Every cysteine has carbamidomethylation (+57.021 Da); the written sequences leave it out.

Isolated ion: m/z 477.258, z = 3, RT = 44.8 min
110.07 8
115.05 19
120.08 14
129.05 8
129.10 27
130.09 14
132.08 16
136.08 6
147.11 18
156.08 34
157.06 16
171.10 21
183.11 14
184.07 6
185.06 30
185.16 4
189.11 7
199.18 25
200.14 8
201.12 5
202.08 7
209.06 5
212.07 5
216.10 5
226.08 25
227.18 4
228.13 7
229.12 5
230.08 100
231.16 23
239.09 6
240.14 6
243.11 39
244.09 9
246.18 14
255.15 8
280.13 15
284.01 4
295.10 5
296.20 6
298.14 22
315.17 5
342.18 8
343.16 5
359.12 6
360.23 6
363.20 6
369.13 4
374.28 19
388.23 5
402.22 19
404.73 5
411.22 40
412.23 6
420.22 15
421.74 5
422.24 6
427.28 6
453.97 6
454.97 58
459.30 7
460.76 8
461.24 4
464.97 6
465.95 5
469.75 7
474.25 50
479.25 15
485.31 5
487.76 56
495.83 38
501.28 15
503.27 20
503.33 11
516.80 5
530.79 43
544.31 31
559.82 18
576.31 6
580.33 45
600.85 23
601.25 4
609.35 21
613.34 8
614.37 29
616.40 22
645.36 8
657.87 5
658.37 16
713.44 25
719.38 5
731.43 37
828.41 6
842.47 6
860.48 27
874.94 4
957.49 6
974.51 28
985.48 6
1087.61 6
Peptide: NN[+0.9840]LLNEDLEKVK
Estimated confidence: likely
Competing matches: N[+0.9840]NLLNEDLEKVK (long shot)
Protein match: Protein kinase C and casein kinase substrate in neurons protein 1 (PACSIN1, Q9BY11)
Measured neutral mass: 1428.752 Da
Peak assignments (top candidate): 129.10 y1-H2O+; 130.09 y1-NH3+; 147.11 y1+; 202.08 a2+; 212.07 b2-H2O+; 230.08 b2+; 246.18 y2+; 315.17 a3+; 343.16 b3+; 359.12 internal NED; 374.28 y3+; 421.74 y7-H2O++; 479.25 y8-NH3++; 485.31 y4-H2O+; 487.76 y8++; 544.31 y9++; 600.85 y10++; 616.40 y5+; 658.37 y11++; 731.43 y6+; 842.47 y7-H2O+; 860.48 y7+; 957.49 y8-NH3+; 974.51 y8+; 1087.61 y9+

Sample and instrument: Sample: Homo sapiens. Peptides were generated by digestion with trypsin. Fragmented using HCD.